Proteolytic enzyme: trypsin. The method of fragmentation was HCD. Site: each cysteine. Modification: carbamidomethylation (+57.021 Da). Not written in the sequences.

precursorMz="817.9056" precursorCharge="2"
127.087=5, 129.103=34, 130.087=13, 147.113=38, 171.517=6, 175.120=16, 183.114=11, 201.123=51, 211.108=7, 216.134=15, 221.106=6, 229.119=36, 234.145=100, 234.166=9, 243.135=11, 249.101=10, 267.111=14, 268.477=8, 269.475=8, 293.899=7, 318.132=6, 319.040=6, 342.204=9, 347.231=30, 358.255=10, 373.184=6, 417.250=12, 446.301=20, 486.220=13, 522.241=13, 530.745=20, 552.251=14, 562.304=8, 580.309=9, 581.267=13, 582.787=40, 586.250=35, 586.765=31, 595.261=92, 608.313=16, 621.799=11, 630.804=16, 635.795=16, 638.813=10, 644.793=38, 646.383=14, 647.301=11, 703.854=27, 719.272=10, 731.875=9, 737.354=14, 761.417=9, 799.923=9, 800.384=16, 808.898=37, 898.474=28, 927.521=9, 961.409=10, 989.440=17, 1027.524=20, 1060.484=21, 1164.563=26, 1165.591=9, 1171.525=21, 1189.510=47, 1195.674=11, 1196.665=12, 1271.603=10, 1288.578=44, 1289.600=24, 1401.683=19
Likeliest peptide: EVLEHEHDAEVISK
Certainty: 0.99
Alternatives: none
Theoretical neutral mass: 1633.7948 Da; Precursor mass error: +1.2 ppm; Explained intensity: 74%; Backbone bonds with an ion: 12 of 13; Observed mass: 1633.797 Da
Peak assignments: 234.145 -> y2; 595.261 -> b10^2; 201.123 -> a2; 1189.510 -> b10; 1288.578 -> b11; 582.787 -> y10^2; 147.113 -> y1; 644.793 -> b11^2; 808.898 -> precursor-H2O^2; 229.119 -> b2; 586.250 -> b10-H2O^2; 129.103 -> y1-H2O; 347.231 -> y3; 898.474 -> y8; 703.854 -> y12^2; 1164.563 -> y10; 1060.484 -> b9; 1171.525 -> b10-H2O; 446.301 -> y4; 1027.524 -> y9; 530.745 -> b9^2; 1401.683 -> b12; 989.440 -> b8; 608.313 -> b5; 635.795 -> b11-H2O^2; 216.134 -> y2-H2O; 737.354 -> b6; 267.111 -> internal EH; 646.383 -> y6; 486.220 -> b8-H2O^2; 130.087 -> y1-NH3; 243.135 -> internal LE; 647.301 -> y11^2; 249.101 -> internal EH-H2O; 761.417 -> y7; 580.309 -> a5; 342.204 -> b3; 211.108 -> b2-H2O